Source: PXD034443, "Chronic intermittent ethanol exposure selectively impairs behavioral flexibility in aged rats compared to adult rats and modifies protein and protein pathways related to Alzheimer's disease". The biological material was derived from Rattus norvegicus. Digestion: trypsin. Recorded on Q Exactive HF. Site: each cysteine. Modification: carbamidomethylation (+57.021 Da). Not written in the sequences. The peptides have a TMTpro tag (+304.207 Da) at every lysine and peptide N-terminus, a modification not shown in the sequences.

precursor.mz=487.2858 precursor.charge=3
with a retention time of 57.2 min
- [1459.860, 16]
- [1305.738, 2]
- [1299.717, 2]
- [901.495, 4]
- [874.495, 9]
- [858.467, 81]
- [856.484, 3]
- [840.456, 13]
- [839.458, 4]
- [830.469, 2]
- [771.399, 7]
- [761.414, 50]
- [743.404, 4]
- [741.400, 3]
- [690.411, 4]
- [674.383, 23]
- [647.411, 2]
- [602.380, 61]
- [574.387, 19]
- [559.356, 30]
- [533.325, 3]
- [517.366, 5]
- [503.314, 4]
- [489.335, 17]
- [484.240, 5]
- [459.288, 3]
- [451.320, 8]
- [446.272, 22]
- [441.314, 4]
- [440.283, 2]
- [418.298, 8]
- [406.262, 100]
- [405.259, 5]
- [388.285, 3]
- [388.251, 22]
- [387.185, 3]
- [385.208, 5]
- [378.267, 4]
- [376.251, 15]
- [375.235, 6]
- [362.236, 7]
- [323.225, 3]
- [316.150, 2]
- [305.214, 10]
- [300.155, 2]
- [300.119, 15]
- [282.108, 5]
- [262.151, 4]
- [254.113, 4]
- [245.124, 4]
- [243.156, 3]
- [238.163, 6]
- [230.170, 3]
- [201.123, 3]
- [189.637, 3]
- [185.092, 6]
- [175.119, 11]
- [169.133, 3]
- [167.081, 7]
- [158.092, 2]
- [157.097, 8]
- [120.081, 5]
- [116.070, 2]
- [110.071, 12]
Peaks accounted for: {"int(PS-CO)": 157.097, "y(1)-NH3": 158.092, "int(PS-H2O)": 167.081, "y(1)": 175.119, "int(PS)": 185.092, "int(IS)": 201.123, "y(2)-NH3": 245.124, "y(2)": 262.151, "int(PSD-H2O)": 282.108, "int(PSD)": 300.119, "int(DIA)": 300.155, "tag ion": 305.214, "int(SDI)": 316.150, "y(3)": 375.235, "a(1)": 378.267, "int(SDIA)": 387.185, "b(1)": 406.262, "y(4)": 446.272, "int(PSDIA)": 484.240, "b(2)": 503.314, "y(5)": 559.356, "a(3)": 574.387, "b(3)": 602.380, "y(6)": 674.383, "y(7)-H2O": 743.404, "y(7)": 761.414, "y(8)-H2O": 840.456, "y(8)": 858.467, "b(6)": 901.495}
Peptide matches:
#1 TPVPSDIAISR (0.99)
Modifications: only the fixed ones; Molecular formula: C58[13C]7H111N15[15N]2O20; Mass error: -0.8 ppm; Bonds covered: 10 of 10; Precursor neutral mass: 1458.836 Da; Residues the ladder does not order: none